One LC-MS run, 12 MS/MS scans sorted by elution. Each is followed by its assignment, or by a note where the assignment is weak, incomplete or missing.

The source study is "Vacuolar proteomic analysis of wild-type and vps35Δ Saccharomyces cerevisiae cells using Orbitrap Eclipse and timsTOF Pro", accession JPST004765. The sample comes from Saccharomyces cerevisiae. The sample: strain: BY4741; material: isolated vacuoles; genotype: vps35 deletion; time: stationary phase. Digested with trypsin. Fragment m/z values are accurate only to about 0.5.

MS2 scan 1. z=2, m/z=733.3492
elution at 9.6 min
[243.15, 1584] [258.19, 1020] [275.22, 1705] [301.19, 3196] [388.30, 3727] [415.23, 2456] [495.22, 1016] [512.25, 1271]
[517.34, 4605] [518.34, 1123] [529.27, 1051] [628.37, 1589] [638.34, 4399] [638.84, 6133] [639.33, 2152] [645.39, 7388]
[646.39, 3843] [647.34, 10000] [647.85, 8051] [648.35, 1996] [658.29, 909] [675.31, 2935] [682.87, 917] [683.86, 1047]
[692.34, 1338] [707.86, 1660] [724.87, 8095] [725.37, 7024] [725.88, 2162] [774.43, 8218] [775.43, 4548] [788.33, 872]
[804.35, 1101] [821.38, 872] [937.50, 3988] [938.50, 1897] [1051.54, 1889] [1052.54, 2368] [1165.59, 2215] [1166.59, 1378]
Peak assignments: 647.34 (y10++), 774.43 (y6), 645.39 (y5), 517.34 (y4), 775.43 (y6 isotope), 937.50 (y7), 646.39 (y5 isotope), 388.30 (y3), 301.19 (b3), 675.31 (b6-NH3), 415.23 (b4), 1165.59 (y9), 938.50 (y7 isotope), 1051.54 (y8), 275.22 (y2), 628.37 (y5-NH3), 1166.59 (y9 isotope), 692.34 (b6), 512.25 (b5-NH3), 518.34 (y4 isotope), 804.35 (b7-NH3), 529.27 (b5), 258.19 (y2-NH3), 682.87 (y11++), 821.38 (b7)
Rank 1: TAQNNYEQELQK (secure, 99%)
Calculated mass: 1464.6845 Da

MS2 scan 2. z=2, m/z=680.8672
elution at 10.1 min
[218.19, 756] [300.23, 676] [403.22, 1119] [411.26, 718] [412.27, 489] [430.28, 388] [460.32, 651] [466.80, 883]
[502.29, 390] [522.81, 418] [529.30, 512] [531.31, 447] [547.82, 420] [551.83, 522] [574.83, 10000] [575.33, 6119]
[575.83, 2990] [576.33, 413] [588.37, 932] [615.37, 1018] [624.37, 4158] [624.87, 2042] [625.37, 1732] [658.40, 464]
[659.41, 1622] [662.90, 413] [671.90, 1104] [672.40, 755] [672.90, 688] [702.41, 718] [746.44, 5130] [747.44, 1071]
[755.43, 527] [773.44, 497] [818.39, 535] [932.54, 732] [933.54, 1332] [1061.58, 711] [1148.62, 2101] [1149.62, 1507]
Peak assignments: 574.83 (y10++), 746.44 (y7), 624.37 (y11++), 1148.62 (y10), 659.41 (y6), 1149.62 (y10 isotope), 671.90 (parent-H2O++), 747.44 (y7 isotope), 615.37 (b5), 588.37 (y5), 466.80 (y8++), 218.19 (y2), 932.54 (y8), 411.26 (b4-H2O), 702.41 (b6), 1061.58 (y9), 300.23 (b3), 460.32 (y4), 755.43 (b7-H2O), 773.44 (b7), 531.31 (y9++)
Rank 1: IVSEK(cm)SAQELAK (favoured, 75%); else anything else (outside chance, 25%)

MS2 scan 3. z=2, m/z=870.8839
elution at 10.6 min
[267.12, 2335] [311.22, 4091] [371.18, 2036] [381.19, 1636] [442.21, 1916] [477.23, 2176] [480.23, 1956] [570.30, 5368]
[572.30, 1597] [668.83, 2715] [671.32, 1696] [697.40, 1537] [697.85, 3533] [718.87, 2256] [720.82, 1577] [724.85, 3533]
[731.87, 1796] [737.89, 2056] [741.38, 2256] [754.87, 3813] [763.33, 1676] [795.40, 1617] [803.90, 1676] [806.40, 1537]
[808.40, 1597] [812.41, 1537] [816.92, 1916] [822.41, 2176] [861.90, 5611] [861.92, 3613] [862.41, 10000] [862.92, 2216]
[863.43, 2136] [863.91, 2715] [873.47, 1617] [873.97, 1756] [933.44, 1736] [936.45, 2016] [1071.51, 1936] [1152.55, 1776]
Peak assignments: 861.90 (parent-H2O++), 570.30 (y4), 371.18 (b3-H2O), 936.45 (y7), 1152.55 (y9), 933.44 (b8), 671.32 (y5), 572.30 (b5-NH3), 808.40 (y6), 806.40 (y13++)
Rank 1: EMQSLSEQHTMEYK (probable, 90%)
Calculated mass: 1739.7495 Da

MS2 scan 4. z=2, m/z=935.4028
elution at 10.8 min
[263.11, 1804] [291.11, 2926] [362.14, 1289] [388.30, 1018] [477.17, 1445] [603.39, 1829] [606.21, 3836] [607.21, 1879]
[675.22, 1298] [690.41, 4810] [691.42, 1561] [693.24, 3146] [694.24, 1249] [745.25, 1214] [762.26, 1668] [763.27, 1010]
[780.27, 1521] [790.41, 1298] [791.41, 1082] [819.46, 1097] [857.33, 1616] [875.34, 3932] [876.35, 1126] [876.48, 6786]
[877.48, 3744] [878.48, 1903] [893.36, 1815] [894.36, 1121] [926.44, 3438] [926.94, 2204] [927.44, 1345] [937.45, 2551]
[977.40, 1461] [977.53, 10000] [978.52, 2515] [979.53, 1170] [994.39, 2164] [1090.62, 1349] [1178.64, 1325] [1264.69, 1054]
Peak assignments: no assignments
Rank 1: not identified

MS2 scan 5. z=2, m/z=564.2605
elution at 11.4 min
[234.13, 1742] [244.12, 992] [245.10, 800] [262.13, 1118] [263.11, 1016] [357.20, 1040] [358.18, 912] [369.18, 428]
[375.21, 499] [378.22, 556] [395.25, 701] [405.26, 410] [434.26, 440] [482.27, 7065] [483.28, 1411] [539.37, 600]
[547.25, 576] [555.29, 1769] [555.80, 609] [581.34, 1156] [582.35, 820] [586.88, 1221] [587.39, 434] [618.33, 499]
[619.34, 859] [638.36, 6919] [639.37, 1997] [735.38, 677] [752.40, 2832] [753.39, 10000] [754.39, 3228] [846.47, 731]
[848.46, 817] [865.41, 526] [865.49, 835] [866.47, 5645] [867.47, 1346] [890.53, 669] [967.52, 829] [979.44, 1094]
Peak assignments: 753.39 (y7), 482.27 (y4), 638.36 (y6), 866.47 (y8), 754.39 (y7 isotope), 639.37 (y6 isotope), 555.29 (parent-H2O++), 234.13 (a2), 483.28 (y4 isotope), 867.47 (y8 isotope), 581.34 (y5), 262.13 (b2), 357.20 (b3-H2O), 244.12 (b2-H2O), 967.52 (y9), 848.46 (y8-H2O), 395.25 (y3), 735.38 (y7-H2O), 547.25 (b5), 378.22 (y3-NH3), 375.21 (b3), 618.33 (a6)
Rank 1: C(cam)TIN(deam)GVSYGR (secure, 98%)
Calculated mass: 1126.5077 Da

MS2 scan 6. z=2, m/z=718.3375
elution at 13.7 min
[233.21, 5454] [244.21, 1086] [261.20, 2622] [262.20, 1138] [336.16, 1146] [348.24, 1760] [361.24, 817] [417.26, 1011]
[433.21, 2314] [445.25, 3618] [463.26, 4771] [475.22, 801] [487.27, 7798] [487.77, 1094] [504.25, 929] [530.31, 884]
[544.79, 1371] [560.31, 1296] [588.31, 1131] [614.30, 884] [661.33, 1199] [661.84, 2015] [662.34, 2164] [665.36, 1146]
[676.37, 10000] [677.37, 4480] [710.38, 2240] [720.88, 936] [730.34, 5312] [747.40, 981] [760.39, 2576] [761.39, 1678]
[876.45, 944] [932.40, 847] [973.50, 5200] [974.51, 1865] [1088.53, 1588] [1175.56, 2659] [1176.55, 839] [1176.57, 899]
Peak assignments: 676.37 (y6), 487.27 (y9++), 233.21 (a2), 730.34 (y7-NH3), 973.50 (y9), 463.26 (b4), 677.37 (y6 isotope), 445.25 (b4-H2O), 1175.56 (y11), 261.20 (b2), 760.39 (b7), 661.84 (y12++), 974.51 (y9 isotope), 348.24 (b3), 1088.53 (y10), 544.79 (y10++), 560.31 (b5), 661.33 (a6), 588.31 (y11++), 244.21 (y2), 747.40 (y7), 876.45 (y8), 504.25 (y4-H2O), 1176.55 (y11 isotope)
Rank 1: IFSDPEAPGYDPK (secure, 99%)
Calculated mass: 1434.6667 Da

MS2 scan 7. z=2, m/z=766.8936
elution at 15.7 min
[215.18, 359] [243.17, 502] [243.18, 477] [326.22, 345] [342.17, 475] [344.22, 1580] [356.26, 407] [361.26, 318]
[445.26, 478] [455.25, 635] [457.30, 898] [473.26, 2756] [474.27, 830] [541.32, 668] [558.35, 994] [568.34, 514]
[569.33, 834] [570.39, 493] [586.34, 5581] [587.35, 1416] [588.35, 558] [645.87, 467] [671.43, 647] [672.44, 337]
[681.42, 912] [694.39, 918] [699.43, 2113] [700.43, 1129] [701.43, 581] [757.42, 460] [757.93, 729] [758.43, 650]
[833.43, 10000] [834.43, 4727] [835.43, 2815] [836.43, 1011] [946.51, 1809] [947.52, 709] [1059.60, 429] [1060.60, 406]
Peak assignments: 833.43 (y7), 586.34 (b5), 834.43 (y7 isotope), 473.26 (b4), 699.43 (b6), 946.51 (y8), 344.22 (b3), 587.35 (b5 isotope), 700.43 (b6 isotope), 558.35 (a5), 681.42 (b6-H2O), 569.33 (b5-NH3), 474.27 (b4 isotope), 947.52 (y8 isotope), 671.43 (a6), 455.25 (b4-H2O), 568.34 (b5-H2O), 243.17 (b2), 757.42 (parent-H2O++), 1059.60 (y9), 215.18 (a2), 326.22 (b3-H2O), 361.26 (y3)
Rank 1: IETELIPNC(cam)TSVR picked at isotope +1 (secure, 98%)
Calculated mass: 1530.7712 Da

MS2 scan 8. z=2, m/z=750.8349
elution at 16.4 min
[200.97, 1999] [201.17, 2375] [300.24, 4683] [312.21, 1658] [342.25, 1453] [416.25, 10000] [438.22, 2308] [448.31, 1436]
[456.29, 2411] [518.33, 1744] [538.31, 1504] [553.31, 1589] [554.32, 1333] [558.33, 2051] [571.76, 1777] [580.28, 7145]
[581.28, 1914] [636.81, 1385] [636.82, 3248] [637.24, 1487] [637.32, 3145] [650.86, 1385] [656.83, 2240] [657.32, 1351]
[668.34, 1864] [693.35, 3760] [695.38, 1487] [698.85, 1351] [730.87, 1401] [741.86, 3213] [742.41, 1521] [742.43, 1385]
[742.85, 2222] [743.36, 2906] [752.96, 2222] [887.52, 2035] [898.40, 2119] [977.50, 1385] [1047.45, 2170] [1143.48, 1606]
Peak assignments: 416.25 (y4), 580.28 (y10++), 693.35 (y12++), 636.82 (y11++), 741.86 (parent-H2O++), 456.29 (b4), 201.17 (a2), 438.22 (b4-H2O), 898.40 (y8), 668.34 (y6), 553.31 (y5), 342.25 (b3)
Rank 1: DLLNFN(deam)DDHPDGK (probable, 95%)
Calculated mass: 1499.6529 Da

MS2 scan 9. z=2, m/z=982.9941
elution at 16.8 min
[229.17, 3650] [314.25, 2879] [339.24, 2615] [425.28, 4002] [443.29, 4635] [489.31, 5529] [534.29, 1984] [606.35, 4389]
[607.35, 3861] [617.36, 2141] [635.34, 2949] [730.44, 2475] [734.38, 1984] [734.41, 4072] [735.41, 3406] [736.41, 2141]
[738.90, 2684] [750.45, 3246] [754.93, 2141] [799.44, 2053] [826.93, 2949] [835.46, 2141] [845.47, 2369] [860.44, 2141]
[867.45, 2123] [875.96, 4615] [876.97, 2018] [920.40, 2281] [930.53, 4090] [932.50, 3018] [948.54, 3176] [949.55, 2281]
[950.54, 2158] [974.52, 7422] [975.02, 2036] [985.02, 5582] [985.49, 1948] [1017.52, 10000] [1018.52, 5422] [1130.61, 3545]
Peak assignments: 1017.52 (y9), 489.31 (y4), 1018.52 (y9 isotope), 443.29 (b4), 875.96 (y15++), 606.35 (b5), 930.53 (b8-H2O), 734.41 (b6), 425.28 (b4-H2O), 229.17 (y2-NH3), 1130.61 (y10), 948.54 (b8), 932.50 (y16++), 314.25 (b3), 730.44 (y6), 845.47 (y7), 949.55 (b8 isotope), 617.36 (y5), 835.46 (b7)
Rank 1: TLVEYQTLN(deam)GDLQNEVK (probable, 90%)
Calculated mass: 1963.9739 Da

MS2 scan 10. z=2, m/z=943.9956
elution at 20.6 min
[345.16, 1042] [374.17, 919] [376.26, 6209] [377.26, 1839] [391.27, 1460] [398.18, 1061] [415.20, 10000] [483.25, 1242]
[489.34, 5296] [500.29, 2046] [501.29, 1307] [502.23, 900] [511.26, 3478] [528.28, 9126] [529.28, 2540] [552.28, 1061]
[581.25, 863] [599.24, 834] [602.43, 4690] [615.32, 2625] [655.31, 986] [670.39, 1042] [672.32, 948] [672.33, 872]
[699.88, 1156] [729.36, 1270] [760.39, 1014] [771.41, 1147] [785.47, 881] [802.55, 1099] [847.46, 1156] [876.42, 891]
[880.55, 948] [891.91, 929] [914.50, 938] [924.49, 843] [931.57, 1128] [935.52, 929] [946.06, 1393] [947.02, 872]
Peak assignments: 415.20 (b4), 528.28 (b5), 376.26 (y4), 489.34 (y5), 602.43 (y6), 511.26 (b5-NH3), 615.32 (b6), 529.28 (b5 isotope), 500.29 (a5), 377.26 (y4 isotope), 729.36 (b8), 931.57 (y9), 802.55 (y8), 398.18 (b4-NH3), 655.31 (b7-NH3), 672.32 (b7), 785.47 (y8-NH3 or y16-H2O++)
Rank 1: ANNDISGGNIETVLLGTAK (secure, 98%)
Calculated mass: 1885.9745 Da

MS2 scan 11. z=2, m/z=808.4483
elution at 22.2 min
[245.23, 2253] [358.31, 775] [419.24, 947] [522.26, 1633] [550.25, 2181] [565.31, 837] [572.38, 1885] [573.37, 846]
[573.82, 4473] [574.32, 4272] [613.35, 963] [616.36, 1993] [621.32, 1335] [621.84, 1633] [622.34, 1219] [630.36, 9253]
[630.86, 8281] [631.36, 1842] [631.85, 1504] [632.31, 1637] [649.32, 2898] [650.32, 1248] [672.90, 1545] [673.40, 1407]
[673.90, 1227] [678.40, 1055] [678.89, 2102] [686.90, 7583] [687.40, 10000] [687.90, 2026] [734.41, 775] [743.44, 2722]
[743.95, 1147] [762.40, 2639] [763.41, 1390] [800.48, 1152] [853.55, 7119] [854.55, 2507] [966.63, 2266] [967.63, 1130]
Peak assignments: 853.55 (y9), 649.32 (b6), 762.40 (b7), 854.55 (y9 isotope), 966.63 (y10), 550.25 (b5), 572.38 (y6), 522.26 (a5), 763.41 (b7 isotope), 621.32 (a6), 650.32 (b6 isotope), 967.63 (y10 isotope), 573.37 (y6 isotope), 734.41 (a7)
Rank 1: TEDGFVIPALPAAVSK picked at isotope +1 (uncertain, 60%); else anything else (uncertain, 40%)

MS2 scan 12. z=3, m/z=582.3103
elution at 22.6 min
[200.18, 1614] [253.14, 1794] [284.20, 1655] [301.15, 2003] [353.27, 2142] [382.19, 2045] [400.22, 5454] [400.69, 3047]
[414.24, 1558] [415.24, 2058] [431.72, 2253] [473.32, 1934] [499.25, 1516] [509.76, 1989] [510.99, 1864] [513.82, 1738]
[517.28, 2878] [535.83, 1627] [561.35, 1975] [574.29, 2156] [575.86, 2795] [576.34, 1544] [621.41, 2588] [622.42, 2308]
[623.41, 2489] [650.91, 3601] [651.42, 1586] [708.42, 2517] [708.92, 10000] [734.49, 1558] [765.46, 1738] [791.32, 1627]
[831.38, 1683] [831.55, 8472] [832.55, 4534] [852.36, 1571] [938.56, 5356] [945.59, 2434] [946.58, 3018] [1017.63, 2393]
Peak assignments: 831.55 (y6), 832.55 (y6 isotope), 650.91 (y11++), 400.69 (b8++), 621.41 (y4), 708.42 (y12++), 945.59 (y7), 473.32 (y7++), 734.49 (y5), 576.34 (parent-H2O+++)
Rank 1: TDIDANVANPLK(cm)FLR (outside chance, 35%); else anything else (favoured, 65%)